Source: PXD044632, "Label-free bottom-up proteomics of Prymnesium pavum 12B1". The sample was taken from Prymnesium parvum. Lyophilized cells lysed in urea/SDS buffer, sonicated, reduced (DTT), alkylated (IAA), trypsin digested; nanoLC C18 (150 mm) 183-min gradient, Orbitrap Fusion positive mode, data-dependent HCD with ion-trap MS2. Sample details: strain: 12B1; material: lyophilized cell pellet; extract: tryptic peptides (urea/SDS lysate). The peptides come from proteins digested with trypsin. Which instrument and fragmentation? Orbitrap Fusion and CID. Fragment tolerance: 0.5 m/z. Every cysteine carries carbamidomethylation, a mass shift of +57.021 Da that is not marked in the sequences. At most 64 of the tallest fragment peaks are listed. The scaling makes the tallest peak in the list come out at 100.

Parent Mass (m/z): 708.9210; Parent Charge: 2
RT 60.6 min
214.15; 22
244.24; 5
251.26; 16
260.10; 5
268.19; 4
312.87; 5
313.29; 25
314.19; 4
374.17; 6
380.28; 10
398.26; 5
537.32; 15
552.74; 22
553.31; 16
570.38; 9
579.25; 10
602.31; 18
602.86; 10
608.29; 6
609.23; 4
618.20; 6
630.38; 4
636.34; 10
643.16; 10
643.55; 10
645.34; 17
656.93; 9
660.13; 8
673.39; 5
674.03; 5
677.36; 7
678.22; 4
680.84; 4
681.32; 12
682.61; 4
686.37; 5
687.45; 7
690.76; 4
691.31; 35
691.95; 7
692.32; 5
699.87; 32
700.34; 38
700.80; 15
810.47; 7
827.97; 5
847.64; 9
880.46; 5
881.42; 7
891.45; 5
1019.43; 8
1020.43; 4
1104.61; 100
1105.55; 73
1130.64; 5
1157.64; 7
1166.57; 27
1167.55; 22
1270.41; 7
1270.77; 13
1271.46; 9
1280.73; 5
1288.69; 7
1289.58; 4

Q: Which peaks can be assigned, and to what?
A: 260.10 -> y2 +IK, 645.34 -> y6, 847.64 -> y8 +TT, 537.32 -> y10(2+) +LL, 1130.64 -> y11 +G, 1288.69 -> y13 +GT, 570.38 -> b6, 1157.64 -> b12, 1270.77 -> b13 +I, 553.31 -> b6-NH3, 700.34 -> parent-H2O(2+), 1289.58 -> y13+i

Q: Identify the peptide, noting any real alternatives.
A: KGTGLLTTTANVIK
Probability: 0.99

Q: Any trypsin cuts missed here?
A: Yes; the enzyme missed 1, after K1.

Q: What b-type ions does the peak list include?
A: b6, b12 and b13.